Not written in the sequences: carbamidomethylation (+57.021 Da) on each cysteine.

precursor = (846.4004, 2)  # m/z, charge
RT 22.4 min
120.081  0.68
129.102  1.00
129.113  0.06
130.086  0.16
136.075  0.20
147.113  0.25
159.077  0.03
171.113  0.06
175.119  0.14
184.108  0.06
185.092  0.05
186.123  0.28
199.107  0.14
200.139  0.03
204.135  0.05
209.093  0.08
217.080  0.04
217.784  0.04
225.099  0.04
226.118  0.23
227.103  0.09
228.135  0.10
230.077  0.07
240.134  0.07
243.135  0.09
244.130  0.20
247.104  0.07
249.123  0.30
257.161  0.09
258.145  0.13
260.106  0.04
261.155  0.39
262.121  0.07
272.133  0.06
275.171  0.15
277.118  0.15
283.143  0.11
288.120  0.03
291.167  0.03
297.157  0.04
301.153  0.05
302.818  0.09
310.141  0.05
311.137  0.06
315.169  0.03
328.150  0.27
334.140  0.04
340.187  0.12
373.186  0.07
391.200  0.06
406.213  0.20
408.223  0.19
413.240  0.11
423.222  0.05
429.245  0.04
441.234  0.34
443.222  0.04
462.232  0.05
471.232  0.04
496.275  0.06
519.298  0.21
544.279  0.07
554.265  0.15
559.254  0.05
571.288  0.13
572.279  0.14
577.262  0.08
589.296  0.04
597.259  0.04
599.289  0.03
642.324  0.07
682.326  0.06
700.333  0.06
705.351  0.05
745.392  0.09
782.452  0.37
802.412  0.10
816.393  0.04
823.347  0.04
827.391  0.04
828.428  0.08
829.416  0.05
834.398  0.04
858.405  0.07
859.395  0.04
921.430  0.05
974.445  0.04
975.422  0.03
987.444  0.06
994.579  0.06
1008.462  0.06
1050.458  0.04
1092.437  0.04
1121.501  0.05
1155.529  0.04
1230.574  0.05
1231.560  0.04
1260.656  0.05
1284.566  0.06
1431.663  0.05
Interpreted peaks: {"147.113": "y1 +K", "261.155": "y2 +N", "408.223": "y3 +F", "571.288": "y4 +Y", "642.324": "y5 +A", "858.405": "y7 +SE", "987.444": "y8 +E", "1230.574": "y10 +DK", "277.118": "b2 +FE", "334.140": "b3 +G", "462.232": "b4 +K", "577.262": "b5 +D", "705.351": "b6 +K", "834.398": "b7 +E", "921.430": "b8 +S", "1050.458": "b9 +E", "1121.501": "b10 +A", "1284.566": "b11 +Y", "1431.663": "b12 +F", "129.102": "y1-H2O", "130.086": "y1-NH3", "244.130": "y2-NH3", "391.200": "y3-NH3", "554.265": "y4-NH3", "559.254": "b5-H2O", "816.393": "b7-H2O", "249.123": "a2", "288.120": "SEA internal", "297.157": "EGK-H2O internal", "315.169": "EGK internal", "429.245": "GKDK internal", "120.081": "imm F", "136.075": "imm Y"}
Top hit: FEGKDKESEAYFNK (prob. 0.99)
Monoisotopic mass: 1690.7839 Da | Residues whose order the peaks leave open: F1-E2

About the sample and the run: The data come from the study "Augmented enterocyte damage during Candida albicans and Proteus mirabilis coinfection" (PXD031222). The study covers Candida albicans and Proteus mirabilis HI4320. Recorded for this sample: strain: HI4320; medium: KBM cell culture medium; treatment: none (unconditioned medium); time: 5 h. Proteolysis was carried out with trypsin. Instrument used: Q Exactive HF.